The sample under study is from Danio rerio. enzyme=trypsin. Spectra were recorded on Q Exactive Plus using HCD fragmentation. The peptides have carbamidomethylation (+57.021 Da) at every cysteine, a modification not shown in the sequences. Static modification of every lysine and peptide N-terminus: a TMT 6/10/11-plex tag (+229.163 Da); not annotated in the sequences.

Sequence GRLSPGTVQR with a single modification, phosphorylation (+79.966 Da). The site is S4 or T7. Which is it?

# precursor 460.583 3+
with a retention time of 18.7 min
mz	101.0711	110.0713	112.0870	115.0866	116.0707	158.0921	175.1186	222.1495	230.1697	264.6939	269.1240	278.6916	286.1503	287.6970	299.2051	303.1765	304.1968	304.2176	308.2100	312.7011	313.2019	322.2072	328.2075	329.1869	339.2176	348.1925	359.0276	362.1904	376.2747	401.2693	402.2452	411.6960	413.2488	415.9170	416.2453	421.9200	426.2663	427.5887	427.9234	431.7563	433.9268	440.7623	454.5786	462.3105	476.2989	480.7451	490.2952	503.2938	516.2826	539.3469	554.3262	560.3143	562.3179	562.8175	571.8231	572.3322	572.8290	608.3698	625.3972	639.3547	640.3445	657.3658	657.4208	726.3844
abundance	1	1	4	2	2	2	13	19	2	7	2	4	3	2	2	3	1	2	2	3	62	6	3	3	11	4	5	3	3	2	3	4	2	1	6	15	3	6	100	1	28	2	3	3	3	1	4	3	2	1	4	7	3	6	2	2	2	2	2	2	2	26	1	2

Fits S4, not T7: y6^2+ at 329.1869, y5 at 560.3143 and y6 at 657.3658. The peptide is GRLS[+79.9663]PGTVQR; the site is S4.

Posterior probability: 0.99
Ions assigned: 175.12 y1, 303.18 y2, 402.25 y3, 503.29 y4, 560.31 y5, 657.37 y6, 329.19 y6^2+, 222.15 b2^2+, 278.69 b3^2+, 362.19 b4^2+, 158.09 y1-NH3, 286.15 y2-NH3, 639.35 y6-H2O, 640.34 y6-NH3, 726.38 y7-H3PO4, 426.27 b2-NH3, 539.35 b3-NH3, 625.40 b4-H3PO4, 313.20 b4-H3PO4^2+, 440.76 b7-H3PO4^2+, 480.75 b7-H2O^2+, 490.30 b8-H3PO4^2+, 554.33 b9-H3PO4^2+, 427.92 p-H3PO4^3+, 454.58 p-H2O^3+, 101.07 imm. Q, 112.09 imm. R-NH3, 230.17 intact tag